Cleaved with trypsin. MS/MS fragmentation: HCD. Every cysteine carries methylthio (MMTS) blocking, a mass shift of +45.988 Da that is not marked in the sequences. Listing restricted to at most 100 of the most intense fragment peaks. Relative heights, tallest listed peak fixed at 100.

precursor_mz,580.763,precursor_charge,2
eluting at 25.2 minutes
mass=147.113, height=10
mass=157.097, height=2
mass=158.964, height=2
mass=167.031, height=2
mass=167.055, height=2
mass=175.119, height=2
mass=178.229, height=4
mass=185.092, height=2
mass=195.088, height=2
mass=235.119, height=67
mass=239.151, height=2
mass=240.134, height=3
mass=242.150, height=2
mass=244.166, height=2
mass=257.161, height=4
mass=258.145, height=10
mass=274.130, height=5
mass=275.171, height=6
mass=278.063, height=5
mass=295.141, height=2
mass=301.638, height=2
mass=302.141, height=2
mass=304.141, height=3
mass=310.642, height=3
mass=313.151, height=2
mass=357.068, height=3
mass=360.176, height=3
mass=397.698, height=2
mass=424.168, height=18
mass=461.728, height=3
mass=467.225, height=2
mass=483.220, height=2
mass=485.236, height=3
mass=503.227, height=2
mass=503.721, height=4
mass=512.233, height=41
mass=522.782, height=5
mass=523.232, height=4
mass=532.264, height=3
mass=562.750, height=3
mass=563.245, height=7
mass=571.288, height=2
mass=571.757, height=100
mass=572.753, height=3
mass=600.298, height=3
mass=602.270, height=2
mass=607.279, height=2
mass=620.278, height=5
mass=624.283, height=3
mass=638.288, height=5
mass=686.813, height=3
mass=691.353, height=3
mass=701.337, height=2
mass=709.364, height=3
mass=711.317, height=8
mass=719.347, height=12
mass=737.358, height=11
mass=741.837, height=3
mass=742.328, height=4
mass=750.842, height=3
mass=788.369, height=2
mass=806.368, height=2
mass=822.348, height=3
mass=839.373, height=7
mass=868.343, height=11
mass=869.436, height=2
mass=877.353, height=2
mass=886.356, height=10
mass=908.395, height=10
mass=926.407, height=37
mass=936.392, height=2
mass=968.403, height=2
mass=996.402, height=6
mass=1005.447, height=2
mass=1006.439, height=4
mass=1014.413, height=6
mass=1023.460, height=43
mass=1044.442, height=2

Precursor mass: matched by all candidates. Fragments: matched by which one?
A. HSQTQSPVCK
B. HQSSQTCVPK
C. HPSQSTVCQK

C. Matched b and y ions by option: 4 for A, 5 for B and 15 for C.

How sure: 99%
Interpreted peaks: 147.113 y1, 157.097 PS-CO internal, 185.092 PS internal, 235.119 b2, 257.161 y2-H2O, 258.145 y2-NH3, 275.171 y2, 278.063 CQ internal, 295.141 PSQ-H2O internal, 304.141 b3-H2O, 310.642 b6-H2O^2, 313.151 PSQ internal, 360.176 b7-H2O^2, 424.168 y3, 503.227 y9-H2O^2, 503.721 y9-NH3^2, 512.233 y9^2, 523.232 y4, 571.757 p-H2O^2, 600.298 PSQSTV internal, 620.278 b6-H2O, 624.283 y5, 638.288 b6, 709.364 a7, 711.317 y6, 719.347 b7-H2O, 737.358 b7, 822.348 y7-NH3, 839.373 y7, 868.343 b8-H2O, 886.356 b8, 908.395 y8-H2O, 926.407 y8, 996.402 b9-H2O, 1005.447 y9-H2O, 1006.439 y9-NH3, 1014.413 b9, 1023.460 y9